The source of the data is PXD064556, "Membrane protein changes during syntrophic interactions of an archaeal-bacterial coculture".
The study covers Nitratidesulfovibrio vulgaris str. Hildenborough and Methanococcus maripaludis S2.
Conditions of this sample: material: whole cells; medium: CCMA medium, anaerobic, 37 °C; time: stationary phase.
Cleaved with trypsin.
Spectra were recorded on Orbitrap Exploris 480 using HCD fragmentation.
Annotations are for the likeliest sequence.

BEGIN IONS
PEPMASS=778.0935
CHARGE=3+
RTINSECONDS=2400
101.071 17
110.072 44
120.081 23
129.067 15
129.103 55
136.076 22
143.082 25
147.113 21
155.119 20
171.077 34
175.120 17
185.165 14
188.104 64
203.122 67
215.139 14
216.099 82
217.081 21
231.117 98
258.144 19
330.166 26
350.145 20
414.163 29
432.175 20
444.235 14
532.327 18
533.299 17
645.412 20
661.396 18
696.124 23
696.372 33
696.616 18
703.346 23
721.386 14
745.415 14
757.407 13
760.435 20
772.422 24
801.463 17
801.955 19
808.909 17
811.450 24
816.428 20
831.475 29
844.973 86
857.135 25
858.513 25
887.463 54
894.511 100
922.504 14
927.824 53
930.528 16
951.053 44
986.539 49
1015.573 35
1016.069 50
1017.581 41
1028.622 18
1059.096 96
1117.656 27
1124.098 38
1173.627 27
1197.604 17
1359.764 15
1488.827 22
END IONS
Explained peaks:
mz,ion
147.113,y1 +K
533.299,y4 +KEE
661.396,y5 +K
1117.656,y9
1359.764,y11 +EL
1488.827,y12 +E
801.463,y13²⁺ +I
844.973,y14²⁺ +S
894.511,y15²⁺ +V
951.053,y16²⁺ +I
1015.573,y17²⁺ +E
1059.096,y18²⁺ +S
216.099,b2 +NT
432.175,b4 +SE
129.103,y1-H2O
258.144,y2-H2O
414.163,b4-H2O
1197.604,b11-H2O
188.104,a2
772.422,parent-NH3³⁺
330.166,int SEI
1016.069,y17²⁺ isotope
Putative peptide: NTSEIVSIEELTELLKKEEK (99%)
PTMs: none
Elemental formula: C101H174N24O38
Monoisotopic mass: 2331.2421 Da
Precursor mass error: +7.1 ppm
Intensity explained: 44%
Backbone bonds with an ion: 12 of 19
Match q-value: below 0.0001
Protein: Tyrosine--tRNA ligase (tyrS, Q6M0K7)
Taxon: Methanococcus maripaludis
Stretches of unproven order: N1-T2, E10-L11, T12-L15, K17-E19